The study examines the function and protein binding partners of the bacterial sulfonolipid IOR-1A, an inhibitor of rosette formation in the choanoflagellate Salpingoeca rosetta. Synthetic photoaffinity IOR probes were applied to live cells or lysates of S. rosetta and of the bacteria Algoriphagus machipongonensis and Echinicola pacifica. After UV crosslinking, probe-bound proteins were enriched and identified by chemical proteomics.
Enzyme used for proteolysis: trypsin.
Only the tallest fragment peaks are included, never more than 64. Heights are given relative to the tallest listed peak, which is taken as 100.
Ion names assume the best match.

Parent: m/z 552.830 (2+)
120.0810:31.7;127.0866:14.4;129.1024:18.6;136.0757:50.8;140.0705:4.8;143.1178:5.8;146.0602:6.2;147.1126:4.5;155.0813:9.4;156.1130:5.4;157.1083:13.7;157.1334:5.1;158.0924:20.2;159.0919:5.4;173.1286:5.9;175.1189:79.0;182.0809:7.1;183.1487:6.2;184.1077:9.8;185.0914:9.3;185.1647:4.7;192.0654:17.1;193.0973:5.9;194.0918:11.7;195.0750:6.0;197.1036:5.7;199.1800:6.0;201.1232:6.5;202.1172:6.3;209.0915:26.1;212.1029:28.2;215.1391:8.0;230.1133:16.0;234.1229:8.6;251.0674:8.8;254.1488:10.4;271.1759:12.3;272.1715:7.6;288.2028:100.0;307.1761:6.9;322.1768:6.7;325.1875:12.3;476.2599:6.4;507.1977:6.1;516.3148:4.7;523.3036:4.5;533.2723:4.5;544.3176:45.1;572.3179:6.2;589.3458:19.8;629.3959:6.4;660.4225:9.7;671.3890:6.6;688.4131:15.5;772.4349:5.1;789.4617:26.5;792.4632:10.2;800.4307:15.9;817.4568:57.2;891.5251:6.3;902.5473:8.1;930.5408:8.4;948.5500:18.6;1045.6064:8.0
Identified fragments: 136.0757 (imm(Y)), 157.1083 (y1-H2O), 158.0924 (y1-NH3), 175.1189 (y1), 197.1036 (b2-NH3), 271.1759 (y2-NH3), 288.2028 (y2), 476.2599 (b4), 516.3148 (y4), 544.3176 (precursor-NH3++), 572.3179 (b5-NH3), 589.3458 (b5), 629.3959 (y5), 660.4225 (a6), 671.3890 (b6-NH3), 688.4131 (b6), 789.4617 (a7), 792.4632 (y6), 800.4307 (b7-NH3), 817.4568 (b7), 891.5251 (y7), 902.5473 (a8), 930.5408 (b8), 948.5500 (y8)
Best match: RGVYLVELR
How sure: 0.99
Elemental formula: C50H85N15O13; Share of listed intensity explained: 59%; Protein's organism: Salpingoeca rosetta; Precursor neutral mass: 1103.645 Da; Residues the ladder does not order: none